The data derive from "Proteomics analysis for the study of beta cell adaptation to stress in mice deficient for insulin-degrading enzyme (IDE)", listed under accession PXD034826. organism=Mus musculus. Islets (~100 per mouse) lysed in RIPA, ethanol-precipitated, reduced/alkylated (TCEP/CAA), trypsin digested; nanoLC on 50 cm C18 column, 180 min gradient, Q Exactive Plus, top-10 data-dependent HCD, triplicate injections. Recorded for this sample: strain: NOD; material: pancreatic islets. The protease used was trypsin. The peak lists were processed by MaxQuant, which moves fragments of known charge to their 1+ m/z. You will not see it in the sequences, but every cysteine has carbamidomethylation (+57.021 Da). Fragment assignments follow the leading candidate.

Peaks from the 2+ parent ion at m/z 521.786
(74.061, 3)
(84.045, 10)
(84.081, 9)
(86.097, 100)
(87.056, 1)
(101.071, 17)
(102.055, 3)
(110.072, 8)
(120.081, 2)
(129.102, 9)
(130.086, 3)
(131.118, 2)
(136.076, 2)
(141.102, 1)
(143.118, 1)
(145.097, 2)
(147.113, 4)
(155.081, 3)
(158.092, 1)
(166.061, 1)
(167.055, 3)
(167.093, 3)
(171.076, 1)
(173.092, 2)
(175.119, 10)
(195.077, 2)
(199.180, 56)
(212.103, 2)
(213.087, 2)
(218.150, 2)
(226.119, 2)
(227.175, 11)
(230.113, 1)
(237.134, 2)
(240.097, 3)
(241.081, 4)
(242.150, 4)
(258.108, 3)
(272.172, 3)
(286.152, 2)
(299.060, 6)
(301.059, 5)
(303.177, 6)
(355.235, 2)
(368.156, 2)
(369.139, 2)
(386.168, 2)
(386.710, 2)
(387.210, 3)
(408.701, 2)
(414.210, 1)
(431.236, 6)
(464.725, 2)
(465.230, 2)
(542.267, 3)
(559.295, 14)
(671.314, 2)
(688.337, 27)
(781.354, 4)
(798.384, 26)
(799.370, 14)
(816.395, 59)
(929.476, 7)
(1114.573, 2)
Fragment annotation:
175.119 y1 +R
303.177 y2 +Q
431.236 y3 +Q
559.295 y4 +Q
688.337 y5 +E
816.395 y6 +Q
408.701 y6²⁺
929.476 y7 +I
227.175 b2 +II
355.235 b3 +Q
158.092 y1-NH3
286.152 y2-NH3
414.210 y3-NH3
542.267 y4-NH3
671.314 y5-NH3
798.384 y6-H2O
799.370 y6-NH3
199.180 a2
230.113 QE-CO internal
240.097 QE-H2O internal
242.150 IQ internal
258.108 QE internal
368.156 QEQ-H2O internal
386.168 QEQ internal
84.045 E-H2O immonium
86.097 L/I immonium
101.071 Q immonium
102.055 E immonium
First choice: IIQEQQQR
Chance of being right: 99%
Molecular formula: C43H75N15O15; Theoretical neutral mass: 1041.5567 Da; Bonds covered: 7 of 7; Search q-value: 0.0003; From protein: Synaptotagmin-like protein 4 (Sytl4, Q9R0Q1); Protein positions: 171-178; Taxon: Mus musculus; Residues the ladder does not order: none